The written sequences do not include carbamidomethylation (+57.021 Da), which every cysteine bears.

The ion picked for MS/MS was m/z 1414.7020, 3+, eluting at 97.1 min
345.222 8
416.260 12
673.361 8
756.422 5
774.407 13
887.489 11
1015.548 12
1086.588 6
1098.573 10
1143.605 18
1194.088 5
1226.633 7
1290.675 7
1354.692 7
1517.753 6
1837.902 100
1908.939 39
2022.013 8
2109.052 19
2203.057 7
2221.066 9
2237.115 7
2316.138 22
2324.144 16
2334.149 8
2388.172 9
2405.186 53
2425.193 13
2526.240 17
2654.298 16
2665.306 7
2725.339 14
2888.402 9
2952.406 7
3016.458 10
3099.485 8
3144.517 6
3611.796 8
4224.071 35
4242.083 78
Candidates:
1) VQLSQSLDNLQQYAQTTSQSLAPYSEAFGAQLTDAAAAVR (99%)
Molecular formula: C183H289N51O65; Cleavages seen: 24 of 39; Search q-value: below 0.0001; Stretches of unproven order: V1-L7, D8-L10, P23-Y24, S25-A27, D34-A36, A38-R40
Ions assigned: 345.222 = y3, 416.260 = y4, 673.361 = y7, 756.422 = b7, 774.407 = y8, 887.489 = y9, 1015.548 = y10, 1086.588 = y11, 1098.573 = b10, 1143.605 = y12, 1226.633 = b11, 1290.675 = y13, 1354.692 = b12, 1517.753 = b13, 1837.902 = y18, 1908.939 = y19, 2022.013 = y20, 2109.052 = y21, 2203.057 = b20-18, 2221.066 = b20, 2237.115 = y22, 2316.138 = b21-18, 2324.144 = y23, 2334.149 = b21, 2388.172 = b22-17, 2405.186 = b22, 2425.193 = y24, 2526.240 = y25, 2654.298 = y26, 2665.306 = b24, 2725.339 = y27, 2888.402 = y28, 2952.406 = b27, 3016.458 = y29, 3099.485 = b28, 3144.517 = y30, 4242.083 = prec

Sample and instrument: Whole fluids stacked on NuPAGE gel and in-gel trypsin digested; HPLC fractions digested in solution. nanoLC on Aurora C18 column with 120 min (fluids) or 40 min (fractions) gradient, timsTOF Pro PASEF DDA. The digest was prepared with trypsin. The measurements were made on timsTOF Pro.